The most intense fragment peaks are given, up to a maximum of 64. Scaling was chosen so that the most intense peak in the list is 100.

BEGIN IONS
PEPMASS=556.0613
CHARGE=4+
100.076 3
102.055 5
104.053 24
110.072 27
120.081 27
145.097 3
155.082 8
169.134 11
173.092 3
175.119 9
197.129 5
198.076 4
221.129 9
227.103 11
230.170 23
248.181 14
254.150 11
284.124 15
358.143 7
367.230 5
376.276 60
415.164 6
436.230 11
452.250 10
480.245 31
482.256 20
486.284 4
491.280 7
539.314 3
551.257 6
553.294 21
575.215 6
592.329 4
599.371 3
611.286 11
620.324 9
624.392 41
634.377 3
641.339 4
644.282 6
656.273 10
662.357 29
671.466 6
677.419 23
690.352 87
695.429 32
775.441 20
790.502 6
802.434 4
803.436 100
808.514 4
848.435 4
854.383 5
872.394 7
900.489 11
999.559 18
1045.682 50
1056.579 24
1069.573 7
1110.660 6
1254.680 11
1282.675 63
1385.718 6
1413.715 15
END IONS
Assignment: [+229.1629]-HDAHIPVGPEMIATFK[+229.1629] 0.99
Mods: a TMT 6/10/11-plex tag on the N-terminus and a TMT 6/10/11-plex tag on K16; Molecular formula: C96[13C]8H163N23[15N]2O26S; Precursor mass error: +1.4 ppm; Explained intensity: 80%; Bonds covered: 13 of 15; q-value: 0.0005; Protein: Thiamine-phosphate synthase (thiE, P66918); Protein positions: 143-158; Measured neutral mass: 2220.216 Da; Residues whose order the peaks leave open: P9-E10, T14-F15
Peak identities: 102.055 [imm. E] | 104.053 [imm. M] | 110.072 [imm. H] | 120.081 [imm. F] | 145.097 [internal-AT-28] | 155.082 [internal-GP] | 169.134 [internal-PV-28] | 173.092 [internal-AT] | 197.129 [internal-PV] | 227.103 [internal-PE] | 230.170 [whole tag] | 254.150 [internal-PVG] | 284.124 [internal-GPE] | 358.143 [internal-PEM] | 367.230 [b1] | 376.276 [y1] | 415.164 [internal-GPEM] | 480.245 [internal-PVGPE] | 482.256 [b2] | 491.280 [b7-18^2] | 553.294 [b3] | 611.286 [internal-PVGPEM] | 624.392 [y3] | 662.357 [a4] | 677.419 [y4-18] | 690.352 [b4] | 695.429 [y4] | 775.441 [a5] | 790.502 [y5-18] | 803.436 [b5] | 808.514 [y5] | 900.489 [b6] | 999.559 [b7] | 1056.579 [b8] | 1254.680 [a10] | 1282.675 [b10] | 1385.718 [a11] | 1413.715 [b11]

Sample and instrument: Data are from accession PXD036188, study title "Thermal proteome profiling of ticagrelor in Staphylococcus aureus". The biological source of the sample is Staphylococcus aureus. Cells or lysate treated with ticagrelor doses, heated across a temperature range; soluble protein collected, processed by modified SP3, trypsin-digested, TMT-labelled, analysed by shotgun LC-MS/MS on a Q Exactive Orbitrap. Recorded for this sample: tmt mix: ticagrelor doses and temperatures (2D thermal proteome profiling). Peptides were produced with trypsin as the protease. MS instrument: Q Exactive.